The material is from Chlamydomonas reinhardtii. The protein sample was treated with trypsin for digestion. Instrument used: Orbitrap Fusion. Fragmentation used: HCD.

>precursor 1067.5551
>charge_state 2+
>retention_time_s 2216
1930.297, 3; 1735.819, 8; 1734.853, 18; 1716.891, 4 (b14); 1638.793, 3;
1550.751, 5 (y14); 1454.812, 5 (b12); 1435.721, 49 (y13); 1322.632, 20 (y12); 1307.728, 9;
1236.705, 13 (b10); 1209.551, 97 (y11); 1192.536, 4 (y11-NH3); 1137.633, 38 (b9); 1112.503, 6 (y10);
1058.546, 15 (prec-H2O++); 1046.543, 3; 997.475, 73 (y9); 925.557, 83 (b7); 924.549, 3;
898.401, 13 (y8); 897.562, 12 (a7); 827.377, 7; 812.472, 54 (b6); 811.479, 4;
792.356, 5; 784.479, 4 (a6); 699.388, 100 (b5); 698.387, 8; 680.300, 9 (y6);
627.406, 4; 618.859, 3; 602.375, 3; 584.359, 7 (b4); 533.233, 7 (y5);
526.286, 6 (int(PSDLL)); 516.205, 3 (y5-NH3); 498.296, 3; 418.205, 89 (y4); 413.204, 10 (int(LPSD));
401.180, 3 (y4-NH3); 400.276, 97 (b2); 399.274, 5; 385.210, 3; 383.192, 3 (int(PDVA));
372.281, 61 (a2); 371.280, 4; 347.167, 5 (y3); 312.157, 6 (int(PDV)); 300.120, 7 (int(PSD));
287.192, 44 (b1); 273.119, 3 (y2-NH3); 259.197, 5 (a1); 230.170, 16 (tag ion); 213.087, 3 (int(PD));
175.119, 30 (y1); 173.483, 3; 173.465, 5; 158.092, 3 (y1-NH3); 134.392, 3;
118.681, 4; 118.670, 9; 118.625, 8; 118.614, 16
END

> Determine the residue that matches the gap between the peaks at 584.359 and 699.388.
Here the gap is 115.029, a match for aspartate (D) with its residue mass of 115.027.

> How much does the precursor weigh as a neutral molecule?
M = (m/z − 1.00728) × 2 = 2133.096 Da.

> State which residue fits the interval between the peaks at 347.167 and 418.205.
The gap equals 71.038 and corresponds to alanine (A), which has a residue mass of 71.037.

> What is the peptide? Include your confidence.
{"[TMT6plex]-GLPSDLLPDVAFFDAGDR": 0.99}

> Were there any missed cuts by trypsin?
Missed sites: 0.

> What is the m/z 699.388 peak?
That's b5 at m/z 699.388, in other words the first 5 residues (GLPSD), charge 1+.

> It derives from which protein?
Uncharacterized protein (CHLRE_14g616700v5, A0A2K3CXM6), residues 344 to 361 (other genes whose proteins hold it: 1).

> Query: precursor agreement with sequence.
The calculated m/z equals 1067.5545; accordingly, the error equals +0.5 ppm.